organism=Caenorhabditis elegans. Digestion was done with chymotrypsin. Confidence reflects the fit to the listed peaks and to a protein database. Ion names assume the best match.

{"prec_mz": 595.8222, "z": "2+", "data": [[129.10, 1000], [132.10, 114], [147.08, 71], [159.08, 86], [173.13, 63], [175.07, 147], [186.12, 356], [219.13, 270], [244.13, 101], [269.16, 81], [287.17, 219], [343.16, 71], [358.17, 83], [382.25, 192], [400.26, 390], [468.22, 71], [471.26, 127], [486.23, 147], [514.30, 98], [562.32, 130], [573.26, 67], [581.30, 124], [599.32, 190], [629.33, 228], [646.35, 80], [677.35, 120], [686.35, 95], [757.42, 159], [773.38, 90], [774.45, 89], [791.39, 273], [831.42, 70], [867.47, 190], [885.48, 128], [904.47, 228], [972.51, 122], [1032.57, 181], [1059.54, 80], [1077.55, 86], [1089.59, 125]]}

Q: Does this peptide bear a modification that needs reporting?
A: No, there is none to report.

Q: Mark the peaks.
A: b4 at 400.26, internal GK at 186.12, y7 at 791.39, y2 at 219.13, b6 at 629.33, y8 at 904.47, b3 at 287.17, b4-H2O at 382.25, b8-H2O at 867.47, y9 at 1032.57, b7 at 757.42, internal SS at 175.07, internal NDKQ at 486.23, y5 at 562.32, b8 at 885.48, internal KLND at 471.26, y10 at 1089.59, b9 at 972.51, y6 at 677.35, y1 at 132.10, internal DK at 244.13, b5 at 514.30, y7-H2O at 773.38, b2 at 159.08, internal NDK at 358.17, b3-H2O at 269.16, b10 at 1059.54, internal SS-CO at 147.08, internal LND at 343.16

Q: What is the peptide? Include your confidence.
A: TGKLNDKQSSL (prob. 99%)

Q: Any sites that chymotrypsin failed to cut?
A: 1 missed: after L4.

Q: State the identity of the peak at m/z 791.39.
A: The ion y7 accounts for m/z 791.39: the last 7 residues (NDKQSSL), charge 1+.